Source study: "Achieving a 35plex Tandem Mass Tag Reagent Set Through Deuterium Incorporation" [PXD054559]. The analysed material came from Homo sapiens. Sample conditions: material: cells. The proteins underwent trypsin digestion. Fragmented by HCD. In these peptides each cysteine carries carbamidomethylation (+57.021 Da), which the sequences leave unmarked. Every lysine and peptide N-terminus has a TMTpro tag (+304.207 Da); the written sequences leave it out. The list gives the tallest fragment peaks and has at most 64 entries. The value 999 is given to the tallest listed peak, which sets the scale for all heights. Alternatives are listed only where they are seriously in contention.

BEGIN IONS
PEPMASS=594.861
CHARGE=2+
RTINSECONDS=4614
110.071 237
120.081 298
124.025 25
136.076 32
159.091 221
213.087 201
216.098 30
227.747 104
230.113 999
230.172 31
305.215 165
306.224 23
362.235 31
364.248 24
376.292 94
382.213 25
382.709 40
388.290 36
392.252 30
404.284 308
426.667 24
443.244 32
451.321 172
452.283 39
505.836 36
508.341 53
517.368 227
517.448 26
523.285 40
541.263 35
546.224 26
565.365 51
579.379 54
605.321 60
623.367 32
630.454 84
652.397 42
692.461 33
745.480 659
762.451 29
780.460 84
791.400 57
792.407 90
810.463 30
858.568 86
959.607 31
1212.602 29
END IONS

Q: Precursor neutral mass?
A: The calculation (m/z − 1.00728) × 2 returns 1187.707 Da.

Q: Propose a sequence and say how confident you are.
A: VILDLTPN
Confidence in the match: high

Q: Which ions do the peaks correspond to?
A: 230.113 (y2), 404.284 (b1), 517.368 (b2), 630.454 (b3), 745.480 (b4), 858.568 (b5), 959.607 (b6), 213.087 (y2-NH3), 541.263 (y5-H2O), 376.292 (a1), 305.215 (intact tag)

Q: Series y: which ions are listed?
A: y2.

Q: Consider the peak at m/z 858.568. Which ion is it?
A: The ion observed at m/z 858.568 is b5. It represents the first 5 residues (VILDL), charge 1+.